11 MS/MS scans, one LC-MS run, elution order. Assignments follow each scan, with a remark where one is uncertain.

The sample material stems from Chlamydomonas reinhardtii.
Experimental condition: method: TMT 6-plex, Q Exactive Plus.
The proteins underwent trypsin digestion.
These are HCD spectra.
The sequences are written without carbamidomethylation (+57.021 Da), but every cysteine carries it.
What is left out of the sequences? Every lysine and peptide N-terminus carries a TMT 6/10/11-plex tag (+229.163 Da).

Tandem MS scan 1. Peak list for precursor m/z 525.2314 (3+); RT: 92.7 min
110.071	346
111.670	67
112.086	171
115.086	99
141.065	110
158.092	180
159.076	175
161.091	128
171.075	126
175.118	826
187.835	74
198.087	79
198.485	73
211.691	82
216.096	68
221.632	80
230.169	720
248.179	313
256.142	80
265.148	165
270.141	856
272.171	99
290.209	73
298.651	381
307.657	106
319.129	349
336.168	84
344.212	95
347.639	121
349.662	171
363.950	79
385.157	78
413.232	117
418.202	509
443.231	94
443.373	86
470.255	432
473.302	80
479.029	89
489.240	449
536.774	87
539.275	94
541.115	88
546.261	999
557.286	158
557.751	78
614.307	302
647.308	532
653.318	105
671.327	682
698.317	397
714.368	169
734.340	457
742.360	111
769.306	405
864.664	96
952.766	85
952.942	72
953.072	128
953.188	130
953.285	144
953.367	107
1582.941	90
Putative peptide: GGS[+79.9663]GSGGASTGAGGER
Match probability: 0.90
Other contenders: GGSGS[+79.9663]GGASTGAGGER [0.10]
Localization is not certain.
Molecular formula: C54[13C]4H98N20[15N]O28P | Mass error: -0.5 ppm | Order taken from the database: G1-G2, S3-G7, G13-E15
Annotated peaks (top candidate): imm. R-NH3 at 112.086; AS-H2O internal at 141.065; y(1)-NH3 at 158.092; AS internal at 159.076; y(1) at 175.118; GAS-H2O internal at 198.087; GAS internal at 216.096; intact tag at 230.169; b(2) at 344.212; b(3)-H3PO4 at 413.232; y(4) at 418.202; b(4)-H3PO4 at 470.255; y(5) at 489.240; y(6) at 546.261; b(5)-H3PO4 at 557.286; b(6)-H3PO4 at 614.307; y(7) at 647.308; b(7)-H3PO4 at 671.327; y(8) at 734.340; b(8)-H3PO4 at 742.360; b(7) at 769.306

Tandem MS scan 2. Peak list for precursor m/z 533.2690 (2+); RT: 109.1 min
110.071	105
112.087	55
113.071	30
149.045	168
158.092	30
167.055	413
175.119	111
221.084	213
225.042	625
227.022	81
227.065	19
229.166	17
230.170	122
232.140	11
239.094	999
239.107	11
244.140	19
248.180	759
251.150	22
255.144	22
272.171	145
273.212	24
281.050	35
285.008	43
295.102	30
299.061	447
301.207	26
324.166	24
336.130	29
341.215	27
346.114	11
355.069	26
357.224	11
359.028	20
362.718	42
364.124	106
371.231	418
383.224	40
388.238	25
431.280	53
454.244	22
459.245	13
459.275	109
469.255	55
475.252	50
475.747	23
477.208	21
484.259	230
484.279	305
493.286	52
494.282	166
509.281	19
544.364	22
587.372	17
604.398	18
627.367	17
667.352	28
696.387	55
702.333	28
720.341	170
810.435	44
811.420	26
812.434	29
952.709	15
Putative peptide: ASAPAS[+79.9663]PR
Match probability: 0.90
Molecular formula: C39[13C]4H74N12[15N]O16P | Mass error: +1.5 ppm | Order taken from the database: P4-A5
Annotated peaks: imm. R-NH3 at 112.087; y(1)-NH3 at 158.092; y(1) at 175.119; intact tag at 230.170; y(2)-NH3 at 255.144; y(2) at 272.171; a(1) at 273.212; b(1) at 301.207; b(2) at 388.238; a(3) at 431.280; b(3) at 459.275; precursor-H3PO4^2+ at 484.279; y(5)-H3PO4 at 509.281; b(5) at 627.367; y(7)-H3PO4 at 667.352; b(6)-H3PO4 at 696.387

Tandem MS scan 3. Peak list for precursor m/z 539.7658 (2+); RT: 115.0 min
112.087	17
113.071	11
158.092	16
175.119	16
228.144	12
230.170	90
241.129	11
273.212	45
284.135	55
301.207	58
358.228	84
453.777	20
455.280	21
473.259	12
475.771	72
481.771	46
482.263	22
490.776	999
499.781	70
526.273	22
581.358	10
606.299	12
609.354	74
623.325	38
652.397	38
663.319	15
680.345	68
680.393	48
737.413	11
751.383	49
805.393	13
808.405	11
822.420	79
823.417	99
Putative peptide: AGPPGAGS[+79.9663]R
Match probability: 0.95
Molecular formula: C39[13C]4H73N13[15N]O16P | Mass error: -0.1 ppm | Order taken from the database: P4-G5
Annotated peaks: imm. R-NH3 at 112.087; y(1)-NH3 at 158.092; y(1) at 175.119; intact tag at 230.170; a(1) at 273.212; b(1) at 301.207; b(2) at 358.228; b(3) at 455.280; precursor-H3PO4^2+ at 490.776; y(6)-H3PO4 at 526.273; a(5) at 581.358; b(5) at 609.354; y(7)-H3PO4 at 623.325; a(6) at 652.397; y(8)-H3PO4 at 680.345; b(6) at 680.393; b(7) at 737.413

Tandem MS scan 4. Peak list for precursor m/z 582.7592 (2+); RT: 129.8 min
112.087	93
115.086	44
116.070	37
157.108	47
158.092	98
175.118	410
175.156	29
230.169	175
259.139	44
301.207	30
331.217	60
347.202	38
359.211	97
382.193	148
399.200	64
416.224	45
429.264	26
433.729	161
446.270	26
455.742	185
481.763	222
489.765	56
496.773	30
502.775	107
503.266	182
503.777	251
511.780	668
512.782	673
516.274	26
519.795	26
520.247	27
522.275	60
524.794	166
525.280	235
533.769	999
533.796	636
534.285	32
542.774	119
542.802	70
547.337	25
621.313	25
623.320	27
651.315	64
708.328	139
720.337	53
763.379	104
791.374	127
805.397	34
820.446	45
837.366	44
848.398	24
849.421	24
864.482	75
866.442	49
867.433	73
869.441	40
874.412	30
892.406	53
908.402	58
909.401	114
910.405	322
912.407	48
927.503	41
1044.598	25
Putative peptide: EYES[+79.9663]ATR
Match probability: 0.45
Annotated peaks: imm. R-NH3 at 112.087; y(1)-H2O at 157.108; y(1)-NH3 at 158.092; y(1) at 175.118; intact tag at 230.169; y(2)-NH3 at 259.139; a(1) at 331.217; y(3) at 347.202; b(1) at 359.211; y(4)-H3PO4 at 416.224; b(2) at 522.275; precursor-H3PO4^2+ at 533.769; a(3) at 623.320; b(3) at 651.315; y(6)-H3PO4 at 708.328; b(4)-H3PO4 at 720.337; b(5)-H3PO4 at 791.374

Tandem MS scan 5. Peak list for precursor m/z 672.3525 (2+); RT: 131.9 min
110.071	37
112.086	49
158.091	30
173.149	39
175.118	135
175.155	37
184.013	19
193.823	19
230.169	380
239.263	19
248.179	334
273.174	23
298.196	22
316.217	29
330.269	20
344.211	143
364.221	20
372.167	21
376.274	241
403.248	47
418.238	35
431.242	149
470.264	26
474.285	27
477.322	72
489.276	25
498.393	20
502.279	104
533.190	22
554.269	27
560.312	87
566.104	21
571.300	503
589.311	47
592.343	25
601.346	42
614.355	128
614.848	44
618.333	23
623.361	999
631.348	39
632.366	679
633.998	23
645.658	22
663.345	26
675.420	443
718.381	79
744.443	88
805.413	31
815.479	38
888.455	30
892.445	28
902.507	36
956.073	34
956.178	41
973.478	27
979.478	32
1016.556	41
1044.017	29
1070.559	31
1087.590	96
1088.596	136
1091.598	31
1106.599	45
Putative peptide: NSAS[+79.9663]PTTK
Match probability: 0.85
Molecular formula: C48[13C]8H97N12[15N]2O21P | Mass error: +0.4 ppm | Order taken from the database: P5-T6
Annotated peaks: intact tag at 230.169; a(1) at 316.217; b(1) at 344.211; y(1) at 376.274; a(2) at 403.248; b(2) at 431.242; a(3) at 474.285; y(2) at 477.322; b(3) at 502.279; b(4)-H3PO4 at 571.300; precursor-H3PO4^2+ at 623.361; precursor-H2O^2+ at 663.345; y(4) at 675.420; y(5)-H3PO4 at 744.443; y(6)-H3PO4 at 815.479; y(7)-H3PO4 at 902.507

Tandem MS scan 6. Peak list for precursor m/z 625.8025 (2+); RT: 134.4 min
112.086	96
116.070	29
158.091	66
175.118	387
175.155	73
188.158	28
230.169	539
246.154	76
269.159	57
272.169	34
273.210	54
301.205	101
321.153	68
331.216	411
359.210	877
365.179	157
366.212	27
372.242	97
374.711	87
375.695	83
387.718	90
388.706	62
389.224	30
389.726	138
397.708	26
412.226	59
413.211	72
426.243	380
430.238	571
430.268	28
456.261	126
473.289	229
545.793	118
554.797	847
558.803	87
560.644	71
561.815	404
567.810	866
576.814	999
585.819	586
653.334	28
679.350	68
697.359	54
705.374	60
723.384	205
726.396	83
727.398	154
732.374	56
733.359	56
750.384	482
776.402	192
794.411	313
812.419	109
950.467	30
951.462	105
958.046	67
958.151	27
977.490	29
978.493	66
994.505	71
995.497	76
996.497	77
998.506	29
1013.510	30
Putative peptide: EPPTS[+79.9663]PSAR
Match probability: 0.80
Other contenders: EPPT[+79.9663]SPSAR [0.05]
Localization is not certain.
Annotated peaks (top candidate): imm. R-NH3 at 112.086; y(1)-NH3 at 158.091; y(1) at 175.118; intact tag at 230.169; y(2) at 246.154; a(1) at 331.216; b(1) at 359.210; y(8)-H3PO4^2+ at 397.708; y(4)-H2O at 412.226; y(4)-NH3 at 413.211; y(4) at 430.238; b(2) at 456.261; precursor-H3PO4^2+ at 576.814; y(7)-H3PO4 at 697.359; b(5)-H3PO4 at 723.384; y(8)-H3PO4 at 794.411

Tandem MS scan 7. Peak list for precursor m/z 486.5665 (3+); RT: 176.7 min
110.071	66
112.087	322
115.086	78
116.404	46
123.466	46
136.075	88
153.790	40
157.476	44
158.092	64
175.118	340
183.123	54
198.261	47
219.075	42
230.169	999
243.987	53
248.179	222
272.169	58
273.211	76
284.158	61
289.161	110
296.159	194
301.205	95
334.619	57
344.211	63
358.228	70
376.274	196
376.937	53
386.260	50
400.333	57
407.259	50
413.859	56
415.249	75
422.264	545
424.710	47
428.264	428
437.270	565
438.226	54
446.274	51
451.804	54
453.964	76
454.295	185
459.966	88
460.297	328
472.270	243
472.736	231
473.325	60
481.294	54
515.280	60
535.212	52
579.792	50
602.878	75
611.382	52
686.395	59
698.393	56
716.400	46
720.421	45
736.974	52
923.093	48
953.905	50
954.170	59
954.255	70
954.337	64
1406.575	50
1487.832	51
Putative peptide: no confident match

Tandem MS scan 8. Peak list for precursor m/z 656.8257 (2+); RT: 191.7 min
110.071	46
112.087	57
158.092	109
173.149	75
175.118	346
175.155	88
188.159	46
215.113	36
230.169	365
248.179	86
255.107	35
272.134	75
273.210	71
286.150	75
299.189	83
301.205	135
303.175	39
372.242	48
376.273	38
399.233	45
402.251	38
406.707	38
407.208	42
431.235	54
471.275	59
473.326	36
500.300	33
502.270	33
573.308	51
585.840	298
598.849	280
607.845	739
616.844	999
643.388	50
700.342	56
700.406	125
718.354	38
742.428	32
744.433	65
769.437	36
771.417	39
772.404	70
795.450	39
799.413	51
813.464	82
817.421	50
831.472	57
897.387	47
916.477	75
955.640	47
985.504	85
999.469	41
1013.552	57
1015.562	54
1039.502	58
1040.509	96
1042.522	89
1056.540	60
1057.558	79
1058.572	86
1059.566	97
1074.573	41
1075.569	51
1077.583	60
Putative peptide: S[+79.9663]SEGAGVLGAR
Match probability: 0.90
Molecular formula: C48[13C]4H91N15[15N]O21P | Mass error: -1.4 ppm | Order taken from the database: S2-E3, A5-V7, G9-A10
Annotated peaks: imm. R-NH3 at 112.087; y(1)-NH3 at 158.092; y(1) at 175.118; intact tag at 230.169; y(3)-NH3 at 286.150; y(3) at 303.175; y(4)-NH3 at 399.233; y(7) at 643.388; b(6)-H3PO4 at 700.342; y(8) at 700.406; b(7)-H3PO4 at 799.413; b(7) at 897.387; y(10) at 916.477

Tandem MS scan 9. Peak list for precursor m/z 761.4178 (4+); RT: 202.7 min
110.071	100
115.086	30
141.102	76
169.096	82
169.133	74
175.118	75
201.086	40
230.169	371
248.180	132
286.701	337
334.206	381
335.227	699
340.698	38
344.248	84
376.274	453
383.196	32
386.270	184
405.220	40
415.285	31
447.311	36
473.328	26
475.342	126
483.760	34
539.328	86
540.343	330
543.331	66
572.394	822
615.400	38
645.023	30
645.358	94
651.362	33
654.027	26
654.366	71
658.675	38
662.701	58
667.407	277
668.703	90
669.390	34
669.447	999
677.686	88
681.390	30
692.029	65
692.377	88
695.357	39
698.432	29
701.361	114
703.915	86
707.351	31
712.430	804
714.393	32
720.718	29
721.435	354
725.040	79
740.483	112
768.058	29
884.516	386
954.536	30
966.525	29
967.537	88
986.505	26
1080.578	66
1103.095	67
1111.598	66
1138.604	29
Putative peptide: no confident match

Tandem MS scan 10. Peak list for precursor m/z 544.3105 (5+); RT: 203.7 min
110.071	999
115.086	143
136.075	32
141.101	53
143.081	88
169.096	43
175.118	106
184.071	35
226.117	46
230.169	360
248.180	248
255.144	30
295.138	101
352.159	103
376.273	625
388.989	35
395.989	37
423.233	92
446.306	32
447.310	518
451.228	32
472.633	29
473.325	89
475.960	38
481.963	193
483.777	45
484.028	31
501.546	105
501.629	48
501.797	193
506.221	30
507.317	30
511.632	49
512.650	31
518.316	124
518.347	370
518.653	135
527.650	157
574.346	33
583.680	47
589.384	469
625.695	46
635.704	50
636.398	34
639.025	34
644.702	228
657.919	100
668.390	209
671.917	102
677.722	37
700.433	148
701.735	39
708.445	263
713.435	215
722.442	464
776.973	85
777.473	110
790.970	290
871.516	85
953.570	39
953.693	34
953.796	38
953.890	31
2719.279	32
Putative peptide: KFRPIGGGATHPAGS[+79.9663]GVAAAK
Match probability: 0.90
Molecular formula: C110[13C]12H201N31[15N]3O33P | Mass error: +0.5 ppm | Order taken from the database: K1-G8, P12-A13, G14-V17
Annotated peaks: imm. H at 110.071; AA-CO internal at 115.086; PA-CO internal at 141.101; AA internal at 143.081; PA internal at 169.096; PAG internal at 226.117; intact tag at 230.169; y(1) at 376.273; y(2) at 447.310; b(10)^3+ at 481.963; y(3) at 518.347; b(11)^3+ at 527.650; b(13)^3+ at 583.680; y(4) at 589.384; b(8)^2+ at 636.398; b(9)^2+ at 671.917; b(10)-H2O^2+ at 713.435; b(10)^2+ at 722.442; b(11)^2+ at 790.970; y(8)-H3PO4 at 871.516

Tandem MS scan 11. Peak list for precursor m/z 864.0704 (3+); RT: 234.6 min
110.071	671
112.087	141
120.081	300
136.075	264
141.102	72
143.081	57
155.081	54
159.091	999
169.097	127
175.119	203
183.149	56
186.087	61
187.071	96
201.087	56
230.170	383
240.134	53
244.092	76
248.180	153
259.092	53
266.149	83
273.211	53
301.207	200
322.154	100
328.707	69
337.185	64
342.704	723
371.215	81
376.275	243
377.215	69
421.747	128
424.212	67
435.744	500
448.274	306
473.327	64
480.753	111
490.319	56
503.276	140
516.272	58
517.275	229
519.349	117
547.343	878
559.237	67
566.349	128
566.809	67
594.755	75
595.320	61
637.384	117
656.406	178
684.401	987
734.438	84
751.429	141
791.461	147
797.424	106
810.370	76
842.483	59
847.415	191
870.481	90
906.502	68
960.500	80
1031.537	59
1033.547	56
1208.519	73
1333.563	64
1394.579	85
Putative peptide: unknown